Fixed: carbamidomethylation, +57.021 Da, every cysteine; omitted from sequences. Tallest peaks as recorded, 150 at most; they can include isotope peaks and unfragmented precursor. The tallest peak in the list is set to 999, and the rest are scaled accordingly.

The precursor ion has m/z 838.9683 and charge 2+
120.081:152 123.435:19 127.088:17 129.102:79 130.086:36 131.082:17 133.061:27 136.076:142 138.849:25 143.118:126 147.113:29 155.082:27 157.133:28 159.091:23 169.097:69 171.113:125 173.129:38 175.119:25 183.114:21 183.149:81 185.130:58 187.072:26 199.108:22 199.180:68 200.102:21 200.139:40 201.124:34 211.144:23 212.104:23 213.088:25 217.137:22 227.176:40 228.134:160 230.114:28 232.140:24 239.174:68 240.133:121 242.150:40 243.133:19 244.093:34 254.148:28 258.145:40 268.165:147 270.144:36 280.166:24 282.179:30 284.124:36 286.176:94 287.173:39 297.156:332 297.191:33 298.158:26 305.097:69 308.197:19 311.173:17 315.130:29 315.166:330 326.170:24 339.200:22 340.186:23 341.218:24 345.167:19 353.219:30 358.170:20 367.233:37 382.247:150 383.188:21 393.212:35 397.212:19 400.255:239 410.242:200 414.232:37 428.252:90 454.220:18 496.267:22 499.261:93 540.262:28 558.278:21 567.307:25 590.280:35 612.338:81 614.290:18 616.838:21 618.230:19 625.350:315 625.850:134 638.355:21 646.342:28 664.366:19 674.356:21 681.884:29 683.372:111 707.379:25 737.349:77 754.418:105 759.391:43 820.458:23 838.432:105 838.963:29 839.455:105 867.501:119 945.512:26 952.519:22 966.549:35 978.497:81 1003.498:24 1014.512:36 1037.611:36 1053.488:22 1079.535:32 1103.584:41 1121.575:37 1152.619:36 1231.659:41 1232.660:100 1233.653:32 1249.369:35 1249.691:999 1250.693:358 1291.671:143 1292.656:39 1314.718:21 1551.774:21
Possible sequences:
1) GIGSIPDAVLAALTNHK 99%
Monoisotopic mass: 1675.9257 Da
Explained intensity: 64%
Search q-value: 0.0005
Organism: Psylliodes chrysocephalus
Observed mass: 1675.922 Da
Peptide ends: one end was not made by the enzyme
Fragment assignments: 1249.691 y12 | 1250.693 y12+i | 297.156 b4-18 | 315.166 b4 | 625.350 y12^2 | 400.255 a5 | 410.242 b5-18 | 228.134 b3 | 268.165 internal-ALT-18 | 625.850 y12^2+i | 143.118 a2 | 171.113 b2 | 240.133 internal-IGS-18 | 867.501 y8 | 683.372 y6 | 754.418 y7 | 1232.660 y12-17 | 286.176 internal-ALT | 499.261 y4 | 428.252 b5 | 612.338 y5 | 183.149 internal-IP-28 | 129.102 y1-18 | 185.130 internal-LA | 1231.659 y12-18 | 258.145 internal-IGS | 200.139 a3 | 287.173 a4 | 173.129 internal-SI-28 | 1152.619 y11 | 1037.611 y10 | 130.086 y1-17 | 284.124 internal-PDA | 201.124 internal-SI | 1233.653 y12-17+i | 838.963 precursor^2 | 147.113 y1 | 681.884 y13^2 | 157.133 internal-LA-28 | 187.072 internal-DA | 298.158 b4-18+i | 213.088 internal-PD | 326.170 internal-IPD | 211.144 internal-IP | 183.114 internal-SI-18 | 616.838 y12-17^2

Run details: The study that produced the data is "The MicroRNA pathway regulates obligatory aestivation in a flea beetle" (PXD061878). Biological source: Psylliodes chrysocephalus. The study asks whether the microRNA pathway regulates obligatory summer dormancy (aestivation) in the cabbage stem flea beetle. Female adults fed dsRNA against Dicer-1 and Drosha, or control dsRNA against GFP, were sampled before aestivation (5 days) and during aestivation (15 days), with controls also at 30 days. Whole-body proteomes were compared by label-free quantification. Sample conditions: material: whole body, adult females (pool of 4). The proteins had been digested by trypsin. Mass spectrometer Q Exactive, fragmentation HCD.